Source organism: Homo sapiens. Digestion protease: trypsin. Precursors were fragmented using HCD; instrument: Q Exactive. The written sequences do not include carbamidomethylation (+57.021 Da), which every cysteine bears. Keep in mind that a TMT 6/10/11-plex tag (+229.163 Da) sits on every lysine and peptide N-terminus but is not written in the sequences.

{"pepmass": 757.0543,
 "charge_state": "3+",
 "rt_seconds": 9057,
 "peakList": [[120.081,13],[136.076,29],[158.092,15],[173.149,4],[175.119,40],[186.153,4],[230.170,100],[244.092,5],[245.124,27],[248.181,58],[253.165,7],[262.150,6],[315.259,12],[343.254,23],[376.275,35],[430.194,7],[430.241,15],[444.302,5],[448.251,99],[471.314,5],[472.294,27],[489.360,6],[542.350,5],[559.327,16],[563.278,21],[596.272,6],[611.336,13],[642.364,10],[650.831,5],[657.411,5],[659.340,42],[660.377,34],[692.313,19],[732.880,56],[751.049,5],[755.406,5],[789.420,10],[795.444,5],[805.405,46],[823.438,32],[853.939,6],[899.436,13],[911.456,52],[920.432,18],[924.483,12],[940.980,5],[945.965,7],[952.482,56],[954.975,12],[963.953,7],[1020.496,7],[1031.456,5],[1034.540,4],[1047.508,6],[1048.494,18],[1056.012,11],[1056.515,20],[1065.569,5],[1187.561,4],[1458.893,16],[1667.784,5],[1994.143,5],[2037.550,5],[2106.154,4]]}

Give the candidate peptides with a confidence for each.
LESTYEIRQDIEDSVSR - 0.99

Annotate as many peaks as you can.
  136.076 imm Y
  158.092 y1-17
  175.119 y1
  230.170 intact tag
  244.092 internal-QD
  245.124 y2-17
  262.150 y2
  315.259 a1
  343.254 b1
  430.241 y4-18
  444.302 a2
  448.251 y4
  472.294 b2
  559.327 b3
  563.278 y5
  611.336 b8^2
  642.364 b4-18
  650.831 y11-17^2
  659.340 y11^2
  660.377 b4
  692.313 y6
  732.880 b10^2
  751.049 p-18^3
  789.420 b11^2
  795.444 a5
  805.405 y7
  823.438 b5
  853.939 b12^2
  899.436 y15^2
  911.456 b13^2
  920.432 y8
  924.483 a6
  945.965 b14-18^2
  952.482 b6
  954.975 b14^2
  963.953 y16^2
  1031.456 y9-17
  1048.494 y9
  1065.569 b7
  1187.561 y10-17

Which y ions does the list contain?
y1, y2, y4, y5, y6, y7, y8, y9, y11, y15 and y16.

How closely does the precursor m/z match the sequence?
Theoretical m/z = 757.0552, thus error = -1.1 ppm.